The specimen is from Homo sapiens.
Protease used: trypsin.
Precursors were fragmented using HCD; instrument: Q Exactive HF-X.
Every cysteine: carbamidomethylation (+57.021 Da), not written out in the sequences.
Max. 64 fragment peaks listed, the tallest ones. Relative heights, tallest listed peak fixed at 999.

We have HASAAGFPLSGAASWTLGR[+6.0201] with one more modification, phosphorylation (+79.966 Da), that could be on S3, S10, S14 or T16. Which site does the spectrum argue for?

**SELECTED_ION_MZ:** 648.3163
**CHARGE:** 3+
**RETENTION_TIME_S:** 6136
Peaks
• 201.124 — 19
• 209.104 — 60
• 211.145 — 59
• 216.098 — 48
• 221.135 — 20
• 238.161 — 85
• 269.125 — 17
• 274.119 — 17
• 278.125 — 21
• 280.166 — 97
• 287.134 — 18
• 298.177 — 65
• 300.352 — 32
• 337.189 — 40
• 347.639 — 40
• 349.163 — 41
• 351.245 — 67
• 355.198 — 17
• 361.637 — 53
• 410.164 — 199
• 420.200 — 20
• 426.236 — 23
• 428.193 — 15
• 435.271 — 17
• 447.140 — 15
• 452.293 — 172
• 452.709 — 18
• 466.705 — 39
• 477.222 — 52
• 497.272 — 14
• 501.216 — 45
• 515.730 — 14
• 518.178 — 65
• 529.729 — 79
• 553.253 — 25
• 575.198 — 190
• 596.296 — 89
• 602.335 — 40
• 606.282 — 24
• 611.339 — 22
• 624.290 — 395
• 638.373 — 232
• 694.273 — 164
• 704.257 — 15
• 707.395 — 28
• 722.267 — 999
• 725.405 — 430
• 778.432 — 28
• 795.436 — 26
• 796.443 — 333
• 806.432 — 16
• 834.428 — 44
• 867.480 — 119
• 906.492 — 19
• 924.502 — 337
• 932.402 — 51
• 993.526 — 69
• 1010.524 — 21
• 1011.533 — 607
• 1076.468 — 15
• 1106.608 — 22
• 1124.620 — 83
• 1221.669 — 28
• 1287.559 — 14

Answer: S3 (HAS[+79.9663]AAGFPLSGAASWTLGR[+6.0201]). Localization to S3 is in line with b(8)^2+ at 410.164, b(7) at 722.267 and y(10) at 1011.533; localization to S10 is not. The fragment evidence, b(7) at 722.267, y(6) at 725.405 and y(10) at 1011.533, agrees with S3 but not with S14. A fit to b(7) at 722.267, y(6) at 725.405 and y(10) at 1011.533 is obtained with S3 and not with T16.

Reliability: 0.99
Peak assignments:
ion	m/z
int. LS	201.124
b(2)	209.104
int. PL	211.145
int. SGA	216.098
y(2)-NH3	221.135
y(2)	238.161
int. SW	274.119
b(3)-H3PO4	278.125
int. PLS-H2O	280.166
int. SGAA	287.134
int. PLS	298.177
b(4)-H3PO4	349.163
y(3)	351.245
int. PLSG	355.198
b(7)^2+	361.637
b(8)^2+	410.164
b(5)-H3PO4	420.200
int. PLSGA	426.236
y(4)-NH3	435.271
b(4)	447.140
y(4)	452.293
b(9)^2+	466.705
b(6)-H3PO4	477.222
int. PLSGAA	497.272
b(10)-H2O^2+	501.216
b(5)	518.178
b(11)-H2O^2+	529.729
b(6)	575.198
y(12)-H2O^2+	602.335
y(12)^2+	611.339
b(7)-H3PO4	624.290
y(5)	638.373
a(7)	694.273
b(7)-H2O	704.257
y(6)-H2O	707.395
b(7)	722.267
y(6)	725.405
y(7)-H2O	778.432
y(7)	796.443
b(9)-H3PO4	834.428
y(8)	867.480
y(9)-H2O	906.492
y(9)	924.502
b(9)	932.402
y(10)-H2O	993.526
y(10)	1011.533
b(11)	1076.468
y(11)-H2O	1106.608
y(11)	1124.620
y(12)	1221.669
b(14)-H2O	1287.559